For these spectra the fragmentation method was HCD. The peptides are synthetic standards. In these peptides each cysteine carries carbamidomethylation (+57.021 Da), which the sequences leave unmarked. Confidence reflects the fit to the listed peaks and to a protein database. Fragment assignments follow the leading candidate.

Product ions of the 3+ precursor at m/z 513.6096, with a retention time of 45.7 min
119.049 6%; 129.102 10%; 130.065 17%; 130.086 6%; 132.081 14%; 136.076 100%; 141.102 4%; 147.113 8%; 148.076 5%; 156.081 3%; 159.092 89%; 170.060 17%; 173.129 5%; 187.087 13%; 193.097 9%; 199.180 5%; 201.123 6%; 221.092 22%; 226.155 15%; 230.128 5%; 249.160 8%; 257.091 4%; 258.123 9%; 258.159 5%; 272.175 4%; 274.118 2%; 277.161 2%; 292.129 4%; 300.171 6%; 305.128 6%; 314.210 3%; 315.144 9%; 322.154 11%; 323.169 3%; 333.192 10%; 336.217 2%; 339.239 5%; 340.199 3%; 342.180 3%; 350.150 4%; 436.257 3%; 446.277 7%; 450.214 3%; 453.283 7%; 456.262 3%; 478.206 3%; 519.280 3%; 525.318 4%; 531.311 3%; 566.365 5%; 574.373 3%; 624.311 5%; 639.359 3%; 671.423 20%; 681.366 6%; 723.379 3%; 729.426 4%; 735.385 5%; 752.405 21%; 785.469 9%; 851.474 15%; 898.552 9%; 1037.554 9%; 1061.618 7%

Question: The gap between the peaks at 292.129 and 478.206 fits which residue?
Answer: The peaks are 186.077 apart, matching tryptophan (W) with residue mass 186.079.

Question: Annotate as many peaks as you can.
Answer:
129.10 y1-H2O
130.09 y1-NH3
136.08 Imm-Y
147.11 y1
159.09 Imm-W
193.10 a2
221.09 b2
226.16 internal PK
230.13 internal AW-CO
258.12 internal AW
272.18 internal LW-CO
274.12 b3-H2O
292.13 b3
300.17 internal LW
315.14 internal GAW
322.15 internal WY-CO
333.19 y2
336.22 y5²⁺
339.24 internal PKL
340.20 internal NPK
350.15 internal WY
446.28 y3
450.21 a4
453.28 internal LNPK
478.21 b4
525.32 internal PKLW
531.31 y8²⁺
574.37 y4
671.42 y5
785.47 y6
898.55 y7
1061.62 y8

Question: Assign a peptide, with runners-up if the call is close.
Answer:
1. YGAWYLNPKLWK (confident)
Another precursor seems to contribute: WSLIWVASRYQK, charge 3, m/z 512.95; its peaks: y5 681.37, y6 752.41, y7 851.47, y8 1037.55